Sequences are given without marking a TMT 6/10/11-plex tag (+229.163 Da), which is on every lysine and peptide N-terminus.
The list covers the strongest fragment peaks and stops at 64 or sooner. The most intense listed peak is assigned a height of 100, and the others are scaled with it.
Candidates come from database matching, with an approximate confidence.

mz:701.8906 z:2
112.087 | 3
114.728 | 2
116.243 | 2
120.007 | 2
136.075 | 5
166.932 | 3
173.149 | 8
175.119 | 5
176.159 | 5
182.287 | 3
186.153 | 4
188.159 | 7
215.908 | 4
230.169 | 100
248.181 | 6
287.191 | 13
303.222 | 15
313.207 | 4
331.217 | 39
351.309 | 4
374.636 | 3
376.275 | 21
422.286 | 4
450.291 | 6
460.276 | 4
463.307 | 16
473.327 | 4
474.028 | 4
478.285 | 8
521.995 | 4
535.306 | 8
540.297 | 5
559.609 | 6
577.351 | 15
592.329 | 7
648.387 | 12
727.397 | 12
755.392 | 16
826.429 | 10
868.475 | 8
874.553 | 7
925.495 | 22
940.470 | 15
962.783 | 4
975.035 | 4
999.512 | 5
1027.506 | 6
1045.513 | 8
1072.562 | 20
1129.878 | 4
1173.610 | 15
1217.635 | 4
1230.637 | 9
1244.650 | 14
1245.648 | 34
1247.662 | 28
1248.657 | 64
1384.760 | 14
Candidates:
- TFGGYANSK, 99%
Mass error: +0.6 ppm
From protein: WD repeat-containing protein 82 (WDR82, A0A8C0TCN1)
Species: Canis lupus
Neutral mass: 1401.767 Da
Termini: one end was not made by the enzyme
Residues whose order the peaks leave open: none
Labelled peaks:
m/z 136.075: immonium Y
m/z 230.169: whole tag
m/z 303.222: a1
m/z 331.217: b1
m/z 376.275: y1
m/z 450.291: a2
m/z 460.276: b2-H2O
m/z 463.307: y2
m/z 478.285: b2
m/z 535.306: b3
m/z 577.351: y3
m/z 592.329: b4
m/z 648.387: y4
m/z 727.397: a5
m/z 755.392: b5
m/z 826.429: b6
m/z 868.475: y6
m/z 925.495: y7
m/z 940.470: b7
m/z 999.512: a8
m/z 1027.506: b8
m/z 1072.562: y8

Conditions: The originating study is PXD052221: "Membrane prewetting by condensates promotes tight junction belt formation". Derived from Canis lupus familiaris. Recorded for this sample: strain: MDCK-II. Proteins were proteolysed with trypsin. For these measurements the instrument was Orbitrap Fusion Lumos.